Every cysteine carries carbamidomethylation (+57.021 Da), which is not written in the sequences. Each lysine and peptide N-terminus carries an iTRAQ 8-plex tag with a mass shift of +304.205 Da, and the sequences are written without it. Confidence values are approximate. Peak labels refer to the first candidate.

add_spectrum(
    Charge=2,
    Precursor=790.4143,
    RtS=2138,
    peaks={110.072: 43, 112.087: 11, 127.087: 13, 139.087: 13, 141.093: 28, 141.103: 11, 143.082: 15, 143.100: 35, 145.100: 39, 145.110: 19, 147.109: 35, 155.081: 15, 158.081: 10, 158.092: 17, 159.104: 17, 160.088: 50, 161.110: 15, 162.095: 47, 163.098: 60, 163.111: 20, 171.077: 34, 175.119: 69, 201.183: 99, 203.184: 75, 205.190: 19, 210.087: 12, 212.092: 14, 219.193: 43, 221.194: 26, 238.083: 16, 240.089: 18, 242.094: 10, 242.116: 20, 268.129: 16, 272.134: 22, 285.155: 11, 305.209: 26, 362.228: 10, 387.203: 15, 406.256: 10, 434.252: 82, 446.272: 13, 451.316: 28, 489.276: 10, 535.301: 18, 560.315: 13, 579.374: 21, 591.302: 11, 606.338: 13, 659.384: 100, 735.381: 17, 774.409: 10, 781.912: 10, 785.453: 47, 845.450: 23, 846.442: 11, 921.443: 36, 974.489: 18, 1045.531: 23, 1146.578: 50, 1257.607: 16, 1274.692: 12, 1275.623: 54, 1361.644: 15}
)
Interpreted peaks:
y1	175.119
y4	489.276
y5	560.315
y6	659.384
y7	774.409
y8	845.450
y9	974.489
y10	1045.531
y11	1146.578
b1	434.252
b2	535.301
b3	606.338
b4	735.381
b6	921.443
y1-NH3	158.092
y2-NH3	272.134
a1	406.256
precursor-NH3^2	781.912
immonium R-NH3	112.087
Best match: ETAEADVASLNR (0.99)
Molecular formula: C58[13C]7H110N19[15N]O25 | Backbone bonds with an ion: 9 of 11 | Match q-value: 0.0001 | Precursor neutral mass: 1578.814 Da

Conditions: The sample material stems from Homo sapiens. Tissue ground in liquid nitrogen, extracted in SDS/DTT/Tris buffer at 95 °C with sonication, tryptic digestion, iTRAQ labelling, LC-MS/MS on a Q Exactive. Recorded for this sample: material: uterosacral ligament connective tissue. The proteins underwent trypsin digestion. Acquisition was done on Q Exactive.